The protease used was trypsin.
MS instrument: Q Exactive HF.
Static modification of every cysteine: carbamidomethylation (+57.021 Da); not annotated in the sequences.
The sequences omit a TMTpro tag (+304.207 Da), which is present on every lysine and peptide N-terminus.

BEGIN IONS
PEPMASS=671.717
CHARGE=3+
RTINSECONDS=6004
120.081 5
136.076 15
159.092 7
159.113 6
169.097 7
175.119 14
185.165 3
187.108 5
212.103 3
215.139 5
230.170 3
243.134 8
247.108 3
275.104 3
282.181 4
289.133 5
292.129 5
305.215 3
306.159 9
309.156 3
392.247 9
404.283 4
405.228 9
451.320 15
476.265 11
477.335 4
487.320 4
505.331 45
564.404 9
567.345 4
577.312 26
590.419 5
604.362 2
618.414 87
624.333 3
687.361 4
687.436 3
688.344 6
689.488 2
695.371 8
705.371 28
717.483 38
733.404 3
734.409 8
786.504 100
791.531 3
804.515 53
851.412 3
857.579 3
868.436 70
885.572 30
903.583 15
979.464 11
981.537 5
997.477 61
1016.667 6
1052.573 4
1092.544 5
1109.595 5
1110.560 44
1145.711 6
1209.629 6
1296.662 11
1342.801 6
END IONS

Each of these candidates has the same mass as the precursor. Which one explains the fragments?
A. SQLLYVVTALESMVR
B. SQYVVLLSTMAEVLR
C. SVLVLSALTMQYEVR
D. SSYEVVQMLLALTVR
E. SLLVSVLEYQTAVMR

SLLVSVLEYQTAVMR, option E. Matched ions (b and y): 3 for A, 2 for B, 5 for C, 2 for D and 19 for E.

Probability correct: 99%
Fragment matches:
- b5-H2O, 786.504
- b3, 618.414
- y7, 868.436
- y8, 997.477
- b5, 804.515
- b2, 505.331
- y9, 1110.560
- b4, 717.483
- b6-H2O, 885.572
- y6, 705.371
- y5, 577.312
- imm(Y), 136.076
- b6, 903.583
- y1, 175.119
- y4, 476.265
- y11, 1296.662
- y8-H2O, 979.464
- b1, 392.247
- y2, 306.159
- y3, 405.228
- int(LE), 243.134
- int(VS-H2O), 169.097
- b7, 1016.667
- y10, 1209.629
- b8, 1145.711
- int(VS-CO), 159.113
- y6-NH3, 688.344
- y2-NH3, 289.133
- int(VS), 187.108
- a3, 590.419
- int(LE-CO), 215.139
- int(YQ), 292.129
- y9-H2O, 1092.544
- y6-H2O, 687.361
- a2, 477.335
- b2-H2O, 487.320
- y7-NH3, 851.412
- whole tag, 305.215
- a4, 689.488